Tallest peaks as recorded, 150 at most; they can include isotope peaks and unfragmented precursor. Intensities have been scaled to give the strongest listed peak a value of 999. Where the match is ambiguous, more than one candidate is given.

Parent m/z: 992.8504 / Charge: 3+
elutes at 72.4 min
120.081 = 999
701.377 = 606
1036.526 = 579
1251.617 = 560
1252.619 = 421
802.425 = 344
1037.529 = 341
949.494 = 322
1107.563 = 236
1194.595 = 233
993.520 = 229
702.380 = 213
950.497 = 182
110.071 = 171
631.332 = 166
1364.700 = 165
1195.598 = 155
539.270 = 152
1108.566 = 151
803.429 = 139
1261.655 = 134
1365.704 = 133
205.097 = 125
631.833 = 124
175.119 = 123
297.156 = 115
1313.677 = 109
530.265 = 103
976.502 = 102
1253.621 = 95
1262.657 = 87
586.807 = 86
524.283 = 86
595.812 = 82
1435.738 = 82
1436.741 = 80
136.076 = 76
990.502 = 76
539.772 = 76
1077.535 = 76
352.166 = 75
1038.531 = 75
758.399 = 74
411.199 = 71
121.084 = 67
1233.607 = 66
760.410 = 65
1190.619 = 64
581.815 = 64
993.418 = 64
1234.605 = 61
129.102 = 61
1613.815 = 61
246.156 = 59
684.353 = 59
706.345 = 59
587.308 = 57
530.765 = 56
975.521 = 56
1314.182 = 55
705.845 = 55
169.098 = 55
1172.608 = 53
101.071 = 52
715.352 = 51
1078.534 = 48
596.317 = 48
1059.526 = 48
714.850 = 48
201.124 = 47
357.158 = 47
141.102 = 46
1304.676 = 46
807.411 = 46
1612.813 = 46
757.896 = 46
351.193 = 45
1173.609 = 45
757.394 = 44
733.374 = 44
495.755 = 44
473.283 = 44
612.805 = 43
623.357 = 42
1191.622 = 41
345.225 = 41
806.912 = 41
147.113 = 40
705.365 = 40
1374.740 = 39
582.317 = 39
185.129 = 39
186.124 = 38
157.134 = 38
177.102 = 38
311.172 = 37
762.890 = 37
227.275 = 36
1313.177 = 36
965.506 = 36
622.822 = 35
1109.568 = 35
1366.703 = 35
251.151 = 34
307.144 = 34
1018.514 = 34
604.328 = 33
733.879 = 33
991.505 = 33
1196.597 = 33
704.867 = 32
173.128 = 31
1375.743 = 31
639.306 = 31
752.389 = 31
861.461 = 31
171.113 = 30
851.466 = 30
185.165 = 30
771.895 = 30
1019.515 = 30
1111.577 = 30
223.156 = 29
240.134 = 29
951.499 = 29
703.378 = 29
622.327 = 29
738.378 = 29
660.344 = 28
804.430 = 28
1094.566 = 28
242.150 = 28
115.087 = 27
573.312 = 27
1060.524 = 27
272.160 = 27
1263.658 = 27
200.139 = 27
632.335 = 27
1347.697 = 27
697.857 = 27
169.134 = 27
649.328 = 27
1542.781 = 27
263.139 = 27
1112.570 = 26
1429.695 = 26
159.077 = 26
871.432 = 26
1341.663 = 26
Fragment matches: immonium Q 101.071, immonium H 110.071, immonium F 120.081, immonium F iso1 121.084, internal-PA-CO 141.102, internal-LA-CO 157.134, internal-SA 159.077, internal-PA 169.098, internal-LG 171.113, internal-SL-CO 173.128, y1 175.119, a2 177.102, internal-LA 185.129, internal-SL 201.124, b2 205.097, internal-ALG 242.150, y2 246.156, internal-SLA 272.160, internal-PAQ 297.156, y3 345.225, y6(2+) 351.193, b3 352.166, internal-PMQ 357.158, internal-PAQN 411.199, y4 473.283, internal-PAQNI 524.283, y5 604.328, y6-NH3 684.353, y6 701.377, y6 iso1 702.380, y6 iso2 703.378, b13-H2O(2+) 705.845, b13-H2O(2+) iso1 706.345, b13(2+) 714.850, b13(2+) iso1 715.352, y7 802.425, y7 iso1 803.429, y7 iso2 804.430, b15(2+) 806.912, b15(2+) iso1 807.411, y8 949.494, y8 iso1 950.497, y8 iso2 951.499, y9-H2O 1018.514, y9-H2O iso1 1019.515, y9 1036.526, y9 iso1 1037.529, y9 iso2 1038.531, y10 1107.563, y10 iso1 1108.566, y10 iso2 1109.568, b10 1111.577, y11 1194.595, y11 iso1 1195.598, y11 iso2 1196.597, y12-H2O 1233.607, y12-H2O iso1 1234.605, y12 1251.617, y12 iso1 1252.619, y12 iso2 1253.621, y25-NH3(2+) 1304.676, y25(2+) 1313.177, y25(2+) iso1 1313.677, y25(2+) iso2 1314.182, b12 1341.663, y13 1364.700, y13 iso1 1365.704, y13 iso2 1366.703, y14 1435.738, y14 iso1 1436.741, b15 1612.813, b15 iso1 1613.815
Interpretation: FGFPAQNIVHTESLALGSASFTPMQVAR
ID confidence: 90%
Could also be: none
Mods: none; Chemical formula: C134H206N36O39S; Calculated mass: 2975.4964 Da; Precursor error: +11.1 ppm; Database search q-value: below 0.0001; Precursor neutral mass: 2975.529 Da

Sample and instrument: Enzyme used for proteolysis: trypsin. The fragments were produced by HCD.